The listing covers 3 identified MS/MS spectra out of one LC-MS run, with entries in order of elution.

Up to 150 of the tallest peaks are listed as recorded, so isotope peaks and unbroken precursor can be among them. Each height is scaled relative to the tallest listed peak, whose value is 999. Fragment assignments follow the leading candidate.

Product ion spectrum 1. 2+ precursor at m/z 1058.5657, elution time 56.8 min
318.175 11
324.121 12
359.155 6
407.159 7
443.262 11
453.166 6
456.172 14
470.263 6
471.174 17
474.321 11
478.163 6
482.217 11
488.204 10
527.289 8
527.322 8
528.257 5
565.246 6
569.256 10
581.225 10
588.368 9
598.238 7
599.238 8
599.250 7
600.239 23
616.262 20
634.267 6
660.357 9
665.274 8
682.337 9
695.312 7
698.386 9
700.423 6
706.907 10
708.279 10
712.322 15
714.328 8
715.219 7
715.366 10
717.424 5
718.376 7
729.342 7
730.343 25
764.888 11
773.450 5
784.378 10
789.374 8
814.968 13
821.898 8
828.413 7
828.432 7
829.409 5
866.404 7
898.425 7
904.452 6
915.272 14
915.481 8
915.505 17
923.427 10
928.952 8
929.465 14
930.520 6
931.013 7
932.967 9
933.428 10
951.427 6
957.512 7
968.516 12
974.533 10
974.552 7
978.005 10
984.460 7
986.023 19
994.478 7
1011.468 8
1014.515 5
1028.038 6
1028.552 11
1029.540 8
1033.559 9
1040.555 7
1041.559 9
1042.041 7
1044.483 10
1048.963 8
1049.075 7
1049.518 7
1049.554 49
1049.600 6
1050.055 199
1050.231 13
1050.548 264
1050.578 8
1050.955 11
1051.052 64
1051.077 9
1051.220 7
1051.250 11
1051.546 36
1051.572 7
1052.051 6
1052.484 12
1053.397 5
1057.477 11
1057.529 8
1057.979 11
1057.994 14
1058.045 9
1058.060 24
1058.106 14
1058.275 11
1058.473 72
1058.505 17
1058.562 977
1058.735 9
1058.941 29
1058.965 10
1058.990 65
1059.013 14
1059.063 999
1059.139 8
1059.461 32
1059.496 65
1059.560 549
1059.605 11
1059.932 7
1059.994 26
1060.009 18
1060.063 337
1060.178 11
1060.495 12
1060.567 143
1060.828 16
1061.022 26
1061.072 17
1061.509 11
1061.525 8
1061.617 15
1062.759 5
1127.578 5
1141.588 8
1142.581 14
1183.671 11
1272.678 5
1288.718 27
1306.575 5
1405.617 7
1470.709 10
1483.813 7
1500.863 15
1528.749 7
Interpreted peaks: 474.321 [y4], 588.368 [y5 +N], 717.424 [y6 +E], 974.552 [y8 +KE], 1288.718 [y11 +SNL], 1500.863 [y13 +LV], 814.968 [y14²⁺ +Q], 359.155 [b3 +QET], 488.204 [b4 +E], 616.262 [b5 +Q], 729.342 [b6 +L], 828.413 [b7 +V], 1142.581 [b10 +SNL], 1528.749 [b13 +KEE], 764.888 [b13²⁺], 821.898 [b14²⁺ +N], 928.952 [b16²⁺ +TL], 828.432 [y7-H2O], 957.512 [y8-NH3], 1183.671 [y10-H2O], 1483.813 [y13-NH3], 986.023 [y17-NH3²⁺], 471.174 [b4-NH3], 598.238 [b5-H2O], 599.238 [b5-NH3], 712.322 [b6-NH3], 898.425 [b8-NH3], 1011.468 [b9-H2O], 1049.554 [prec-H2O²⁺], 1050.055 [prec-NH3²⁺], 1058.562 [prec²⁺], 443.262 [internal SNLK], 470.263 [internal EQLV], 1050.548 [prec-NH3²⁺ 13C], 1051.052 [prec-NH3²⁺ 13C2]
Possible sequences: {"QETEQLVSNLKEENTLLK": "secure"}
Modified residues: none
Theoretical neutral mass: 2115.1059 Da
Share of listed intensity explained: 36%
Backbone bonds with an ion: 10 of 17

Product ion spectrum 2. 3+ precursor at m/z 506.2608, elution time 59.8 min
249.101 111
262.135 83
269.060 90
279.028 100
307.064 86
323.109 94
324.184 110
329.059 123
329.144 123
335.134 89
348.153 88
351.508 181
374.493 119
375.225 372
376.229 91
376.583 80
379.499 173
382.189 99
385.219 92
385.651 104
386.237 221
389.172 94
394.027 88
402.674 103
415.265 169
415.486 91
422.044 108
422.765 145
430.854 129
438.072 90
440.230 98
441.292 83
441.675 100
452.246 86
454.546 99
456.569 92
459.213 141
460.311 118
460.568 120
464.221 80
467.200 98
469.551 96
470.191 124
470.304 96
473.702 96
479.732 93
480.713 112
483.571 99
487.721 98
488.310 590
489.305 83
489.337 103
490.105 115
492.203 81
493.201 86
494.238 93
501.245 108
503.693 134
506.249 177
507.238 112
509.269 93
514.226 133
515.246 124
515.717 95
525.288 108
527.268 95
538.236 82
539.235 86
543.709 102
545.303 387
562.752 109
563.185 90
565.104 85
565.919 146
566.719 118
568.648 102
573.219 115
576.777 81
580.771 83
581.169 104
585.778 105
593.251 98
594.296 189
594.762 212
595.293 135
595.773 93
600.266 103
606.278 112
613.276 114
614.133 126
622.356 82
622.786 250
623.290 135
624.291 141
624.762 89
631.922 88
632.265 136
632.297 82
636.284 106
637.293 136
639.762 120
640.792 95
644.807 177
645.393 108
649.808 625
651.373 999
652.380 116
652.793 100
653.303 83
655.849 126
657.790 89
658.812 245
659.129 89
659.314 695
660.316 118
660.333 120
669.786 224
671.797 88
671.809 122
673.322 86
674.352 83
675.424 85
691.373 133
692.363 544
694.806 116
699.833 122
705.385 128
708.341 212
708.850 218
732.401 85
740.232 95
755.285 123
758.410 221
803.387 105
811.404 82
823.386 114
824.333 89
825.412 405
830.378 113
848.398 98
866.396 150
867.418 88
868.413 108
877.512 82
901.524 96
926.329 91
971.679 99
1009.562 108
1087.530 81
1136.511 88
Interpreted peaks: 375.225 [y3 +LDK], 488.310 [y4 +L], 651.373 [y5 +Y], 825.412 [y6 +C[Propionamide]], 1087.530 [y8 +DF], 545.303 [b5], 692.363 [b6 +F], 866.396 [b7 +C[Propionamide]], 515.246 [b8²⁺ +Y], 470.304 [y4-H2O], 585.778 [y9-H2O²⁺], 674.352 [b6-H2O], 848.398 [b7-H2O], 376.229 [y3 13C], 652.380 [y5 13C]
Possible sequences: {"KTVTDFC[Propionamide]YLLDK": "probable"}
Modified residues: propionamide on C7
Theoretical neutral mass: 1515.7643 Da
Share of listed intensity explained: 20%
Backbone bonds with an ion: 6 of 11

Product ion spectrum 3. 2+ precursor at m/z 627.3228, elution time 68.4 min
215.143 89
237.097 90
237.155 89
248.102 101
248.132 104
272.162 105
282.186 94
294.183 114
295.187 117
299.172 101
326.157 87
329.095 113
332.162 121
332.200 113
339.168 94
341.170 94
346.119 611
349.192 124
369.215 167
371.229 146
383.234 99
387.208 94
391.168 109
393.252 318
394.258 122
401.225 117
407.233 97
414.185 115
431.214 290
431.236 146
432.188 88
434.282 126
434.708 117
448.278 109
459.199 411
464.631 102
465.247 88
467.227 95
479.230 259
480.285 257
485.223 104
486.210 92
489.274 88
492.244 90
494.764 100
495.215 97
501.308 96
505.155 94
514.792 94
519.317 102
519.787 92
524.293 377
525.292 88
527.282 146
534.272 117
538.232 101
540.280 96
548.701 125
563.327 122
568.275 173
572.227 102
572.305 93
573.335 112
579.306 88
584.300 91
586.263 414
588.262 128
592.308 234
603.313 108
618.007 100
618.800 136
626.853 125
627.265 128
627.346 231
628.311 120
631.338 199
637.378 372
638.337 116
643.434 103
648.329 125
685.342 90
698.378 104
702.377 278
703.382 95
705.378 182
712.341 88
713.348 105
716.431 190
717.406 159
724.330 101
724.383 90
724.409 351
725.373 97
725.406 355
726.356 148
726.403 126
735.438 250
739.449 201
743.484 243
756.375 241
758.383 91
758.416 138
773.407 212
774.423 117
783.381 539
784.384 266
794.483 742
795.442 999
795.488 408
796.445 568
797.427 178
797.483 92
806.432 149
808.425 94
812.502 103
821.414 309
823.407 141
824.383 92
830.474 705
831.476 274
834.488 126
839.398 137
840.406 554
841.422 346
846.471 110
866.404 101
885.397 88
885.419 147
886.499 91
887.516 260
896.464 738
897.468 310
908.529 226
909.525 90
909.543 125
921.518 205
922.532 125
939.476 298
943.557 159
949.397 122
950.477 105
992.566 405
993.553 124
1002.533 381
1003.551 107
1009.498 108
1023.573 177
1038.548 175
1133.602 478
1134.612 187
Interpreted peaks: 294.183 [y2 +FK], 393.252 [y3 +V], 524.293 [y4 +M], 637.378 [y5 +I], 724.409 [y6 +S], 795.442 [y7 +A], 908.529 [y8 +I], 346.119 [b3 +C[Propionamide]GN], 459.199 [b4 +I], 329.095 [b3-NH3], 712.341 [b7-H2O], 394.258 [y3 13C], 525.292 [y4 13C], 796.445 [y7 13C], 909.525 [y8 13C]
Possible sequences: {"C[Propionamide]GNIASIMVFK": "secure"}
Modified residues: propionamide on C1
Theoretical neutral mass: 1252.6308 Da
Share of listed intensity explained: 18%
Backbone bonds with an ion: 7 of 10

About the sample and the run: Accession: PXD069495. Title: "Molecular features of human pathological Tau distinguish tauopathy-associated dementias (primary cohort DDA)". Derived from Homo sapiens. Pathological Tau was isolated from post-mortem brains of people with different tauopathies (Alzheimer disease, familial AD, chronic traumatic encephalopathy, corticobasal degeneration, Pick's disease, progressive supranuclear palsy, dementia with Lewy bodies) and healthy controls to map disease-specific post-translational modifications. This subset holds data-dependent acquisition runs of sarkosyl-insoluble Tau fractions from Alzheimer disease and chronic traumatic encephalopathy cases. Conditions of this sample: material: cerebral cortex; clinical group: chronic traumatic encephalopathy; extract: sarkosyl-insoluble fraction. Digestion enzyme: trypsin. The mass spectrometer was timsTOF Pro.